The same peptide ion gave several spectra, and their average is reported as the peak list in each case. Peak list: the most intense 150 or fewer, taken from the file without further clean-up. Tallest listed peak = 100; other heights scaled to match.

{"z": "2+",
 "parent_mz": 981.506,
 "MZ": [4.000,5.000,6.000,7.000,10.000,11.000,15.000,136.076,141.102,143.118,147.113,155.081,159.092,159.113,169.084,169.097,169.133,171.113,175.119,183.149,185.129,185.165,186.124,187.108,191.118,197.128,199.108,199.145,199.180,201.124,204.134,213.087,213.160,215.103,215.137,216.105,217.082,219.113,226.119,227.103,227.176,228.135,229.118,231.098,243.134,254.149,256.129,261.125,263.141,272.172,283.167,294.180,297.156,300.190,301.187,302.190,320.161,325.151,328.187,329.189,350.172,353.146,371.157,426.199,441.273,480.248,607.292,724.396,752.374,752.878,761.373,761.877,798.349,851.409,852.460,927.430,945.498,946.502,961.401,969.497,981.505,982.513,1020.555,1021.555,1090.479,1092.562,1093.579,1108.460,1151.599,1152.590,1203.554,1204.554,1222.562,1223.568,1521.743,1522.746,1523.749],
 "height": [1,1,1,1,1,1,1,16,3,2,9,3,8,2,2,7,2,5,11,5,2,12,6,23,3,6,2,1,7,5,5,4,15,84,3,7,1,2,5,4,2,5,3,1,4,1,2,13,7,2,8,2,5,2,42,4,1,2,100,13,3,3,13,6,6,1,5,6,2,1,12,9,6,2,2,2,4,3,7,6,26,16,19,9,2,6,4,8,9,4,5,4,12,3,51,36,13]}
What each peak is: 147.113 (y1), 204.134 (y2), 301.187 (y3), 724.396 (y6), 852.460 (y7), 1020.555 (y9), 1151.599 (y10), 1521.743 (y14), 761.373 (y14^2+), 215.103 (b2), 328.187 (b3), 441.273 (b4), 186.124 (y2-18), 752.374 (y14-18^2+), 187.108 (a2), 300.190 (a3), 981.505 (precursor^2+), 141.102 (PA-28 internal), 155.081 (PG internal), 169.097 (PA internal), 185.165 (VL-28 internal), 199.180 (LI-28 internal), 213.160 (VL internal), 217.082 (TD internal), 227.176 (LI internal), 256.129 (PGT internal), 297.156 (PAQ internal), 371.157 (PGTD internal), 607.292 (PAQYF internal), 136.076 (imm(Y)), 216.105 (b2 iso1), 302.190 (y3 iso1), 329.189 (b3 iso1), 752.878 (y14-18^2+ iso1), 761.877 (y14^2+ iso1), 1021.555 (y9 iso1), 1152.590 (y10 iso1), 1522.746 (y14 iso1), 1523.749 (y14 iso2)
Top hit: DVLIPGTDMPAQYFLPGK (99%)
Modified residues: none
Theoretical neutral mass: 1960.9968 Da
Intensity explained: 72%
Protein match: DNA-directed RNA polymerase subunit beta' (rpoC, P0A8T7)

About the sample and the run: Source organism: Escherichia coli. Fragmentation | HCD.